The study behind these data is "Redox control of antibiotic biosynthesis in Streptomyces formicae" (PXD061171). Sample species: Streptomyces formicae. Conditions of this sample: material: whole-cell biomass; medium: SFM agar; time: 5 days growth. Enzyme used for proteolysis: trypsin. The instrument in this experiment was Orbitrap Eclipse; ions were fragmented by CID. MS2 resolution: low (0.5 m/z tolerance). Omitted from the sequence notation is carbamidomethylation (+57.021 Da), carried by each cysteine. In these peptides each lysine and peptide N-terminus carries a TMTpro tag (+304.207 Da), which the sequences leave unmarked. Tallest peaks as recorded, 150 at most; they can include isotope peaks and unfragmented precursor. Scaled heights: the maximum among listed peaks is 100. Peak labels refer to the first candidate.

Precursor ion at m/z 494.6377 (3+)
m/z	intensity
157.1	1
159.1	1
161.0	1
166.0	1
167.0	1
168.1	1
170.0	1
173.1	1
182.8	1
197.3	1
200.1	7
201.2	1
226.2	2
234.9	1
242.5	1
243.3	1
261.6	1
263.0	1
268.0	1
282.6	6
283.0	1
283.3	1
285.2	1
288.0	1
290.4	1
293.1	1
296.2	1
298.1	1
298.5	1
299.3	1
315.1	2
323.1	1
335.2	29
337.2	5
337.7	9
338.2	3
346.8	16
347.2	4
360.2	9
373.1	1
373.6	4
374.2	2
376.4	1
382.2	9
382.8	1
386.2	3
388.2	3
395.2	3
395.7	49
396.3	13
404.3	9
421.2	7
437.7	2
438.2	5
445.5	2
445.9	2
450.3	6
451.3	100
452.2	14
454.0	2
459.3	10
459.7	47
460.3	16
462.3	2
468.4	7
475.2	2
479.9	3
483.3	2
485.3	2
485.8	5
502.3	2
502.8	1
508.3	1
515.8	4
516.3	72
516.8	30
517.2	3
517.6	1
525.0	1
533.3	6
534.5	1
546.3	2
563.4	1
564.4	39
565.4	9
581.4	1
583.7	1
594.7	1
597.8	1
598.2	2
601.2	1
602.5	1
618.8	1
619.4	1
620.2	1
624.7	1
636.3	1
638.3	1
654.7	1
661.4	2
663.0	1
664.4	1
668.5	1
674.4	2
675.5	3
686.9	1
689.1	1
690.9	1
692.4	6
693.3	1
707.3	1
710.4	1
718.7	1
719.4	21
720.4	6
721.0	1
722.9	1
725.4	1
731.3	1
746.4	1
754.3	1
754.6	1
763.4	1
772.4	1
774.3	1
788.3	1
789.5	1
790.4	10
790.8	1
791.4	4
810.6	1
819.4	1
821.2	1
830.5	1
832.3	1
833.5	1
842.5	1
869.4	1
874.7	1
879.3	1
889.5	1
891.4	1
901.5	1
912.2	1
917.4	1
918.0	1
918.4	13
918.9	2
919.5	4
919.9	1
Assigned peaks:
451.3: y1+ +K
564.4: y2+ +L
692.4: y3+ +Q
346.8: y3++
382.2: y4++ +A
533.3: b2+ +EV
719.4: b3+ +W
360.2: b3++
790.4: b4+ +A
395.7: b4++
918.4: b5+ +Q
459.7: b5++
516.3: b6++ +L
674.4: y3-H2O+
675.5: y3-NH3+
452.2: y1+ iso1
565.4: y2+ iso1
693.3: y3+ iso1
720.4: b3+ iso1
Putative peptide: EVWAQLK
Confidence: confident
Other candidates: none
Share of listed intensity explained: 61% | Backbone bonds with an ion: 5 of 6 | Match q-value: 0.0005 | Precursor neutral mass: 1480.891 Da | Residues the ladder does not order: E1-V2